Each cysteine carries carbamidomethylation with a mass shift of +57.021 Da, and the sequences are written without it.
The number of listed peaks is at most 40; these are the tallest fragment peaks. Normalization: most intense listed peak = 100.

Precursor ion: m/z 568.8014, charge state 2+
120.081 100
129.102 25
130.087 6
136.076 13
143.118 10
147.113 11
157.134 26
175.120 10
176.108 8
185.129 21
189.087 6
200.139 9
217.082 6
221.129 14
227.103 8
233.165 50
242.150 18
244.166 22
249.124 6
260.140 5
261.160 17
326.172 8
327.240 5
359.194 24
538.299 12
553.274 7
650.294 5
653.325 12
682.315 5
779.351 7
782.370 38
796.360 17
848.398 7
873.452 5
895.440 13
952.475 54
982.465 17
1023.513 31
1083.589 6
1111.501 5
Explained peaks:
175.120	y1
538.299	y4
653.325	y5
782.370	y6
952.475	y8
1023.513	y9
185.129	b2
242.150	b3
157.134	a2
136.076	immonium Y
Suggested sequence: IAGIEDSLYR [near certain, 99%]
PTMs: none
Molecular formula: C50H81N13O17
Calculated monoisotopic mass: 1135.5873 Da
Mass error: +0.8 ppm
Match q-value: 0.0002
Specificity: one end was not made by the enzyme

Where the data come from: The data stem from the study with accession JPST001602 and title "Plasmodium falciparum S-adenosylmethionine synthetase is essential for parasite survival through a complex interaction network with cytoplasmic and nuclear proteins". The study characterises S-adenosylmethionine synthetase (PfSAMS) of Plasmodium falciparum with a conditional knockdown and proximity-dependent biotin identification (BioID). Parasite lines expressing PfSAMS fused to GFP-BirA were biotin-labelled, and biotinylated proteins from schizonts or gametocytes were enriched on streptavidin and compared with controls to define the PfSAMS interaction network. Sample conditions: organism: Plasmodium falciparum; strain: NF54; extract: streptavidin pull-down of biotinylated proteins; method: nanoLC-MS/MS Orbitrap Exploris 480 DDA positive mode. Digested with trypsin. The fragments were produced by HCD.